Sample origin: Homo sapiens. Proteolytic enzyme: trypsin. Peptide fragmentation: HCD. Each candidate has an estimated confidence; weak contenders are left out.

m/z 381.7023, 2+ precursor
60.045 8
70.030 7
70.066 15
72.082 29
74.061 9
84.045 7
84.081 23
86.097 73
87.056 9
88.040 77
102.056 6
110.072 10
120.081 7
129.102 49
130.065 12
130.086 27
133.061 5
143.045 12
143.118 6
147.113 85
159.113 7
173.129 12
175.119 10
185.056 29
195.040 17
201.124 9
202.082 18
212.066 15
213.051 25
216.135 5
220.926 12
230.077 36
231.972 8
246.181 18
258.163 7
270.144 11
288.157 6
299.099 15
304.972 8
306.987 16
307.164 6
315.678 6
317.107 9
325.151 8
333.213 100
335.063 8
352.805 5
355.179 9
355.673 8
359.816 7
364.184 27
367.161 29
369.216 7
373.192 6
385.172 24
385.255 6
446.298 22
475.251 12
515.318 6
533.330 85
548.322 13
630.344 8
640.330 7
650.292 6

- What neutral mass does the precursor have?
  First m/z − 1.00728, then × 2: 761.390 Da.

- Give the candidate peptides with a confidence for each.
  DNSISVK - high, 99%

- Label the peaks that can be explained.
    147.113 y1+
  246.181 y2+
  333.213 y3+
  446.298 y4+
  533.330 y5+
  230.077 b2+
  317.107 b3+
  129.102 y1-H2O+
  130.086 y1-NH3+
  515.318 y5-H2O+
  258.163 y5-H2O++
  630.344 y6-NH3+
  315.678 y6-NH3++
  212.066 b2-H2O+
  213.051 b2-NH3+
  299.099 b3-H2O+
  88.040 a1+
  202.082 a2+
  373.192 parent-NH3++
  173.129 int. SI-CO
  201.124 int. SI
  270.144 int. SIS-H2O
  288.157 int. SIS
  60.045 immonium S
  72.082 immonium V
  84.081 immonium K-NH3
  86.097 immonium L/I
  87.056 immonium N

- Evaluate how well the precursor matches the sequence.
  Calculated m/z: 381.7032; error: -2.5 ppm.